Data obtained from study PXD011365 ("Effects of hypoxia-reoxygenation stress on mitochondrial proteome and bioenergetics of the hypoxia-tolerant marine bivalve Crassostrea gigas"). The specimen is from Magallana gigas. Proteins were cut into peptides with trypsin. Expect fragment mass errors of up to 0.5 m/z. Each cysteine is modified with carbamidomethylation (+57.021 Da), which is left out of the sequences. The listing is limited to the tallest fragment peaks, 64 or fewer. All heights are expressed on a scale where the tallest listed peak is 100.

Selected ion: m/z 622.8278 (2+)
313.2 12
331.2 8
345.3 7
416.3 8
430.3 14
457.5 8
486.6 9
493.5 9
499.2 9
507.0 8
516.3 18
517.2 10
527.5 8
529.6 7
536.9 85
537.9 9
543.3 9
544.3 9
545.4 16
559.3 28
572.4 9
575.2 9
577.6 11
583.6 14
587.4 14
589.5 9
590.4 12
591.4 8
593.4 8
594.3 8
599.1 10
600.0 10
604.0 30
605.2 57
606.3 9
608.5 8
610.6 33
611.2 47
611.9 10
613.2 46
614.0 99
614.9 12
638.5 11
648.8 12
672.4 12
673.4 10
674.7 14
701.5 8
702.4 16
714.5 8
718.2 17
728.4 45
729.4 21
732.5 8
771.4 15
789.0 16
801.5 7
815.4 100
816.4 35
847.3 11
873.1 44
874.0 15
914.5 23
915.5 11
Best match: GDSAVSPDQLKK (99%)
Modified residues: none; Molecular formula: C52H89N15O20; Error: +0.2 ppm; Explained intensity: 39%; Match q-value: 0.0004; Order not fixed by the main ion series: G1-D2, S3-A4, P7-D8, Q9-K12
Peak assignments: 516.3 y4; 728.4 y6; 815.4 y7; 914.5 y8; 536.9 y10²⁺; 331.2 b4; 430.3 b5; 313.2 b4-H2O; 499.2 b6-H2O; 614.0 parent-H2O²⁺; 729.4 y6+i; 816.4 y7+i; 915.5 y8+i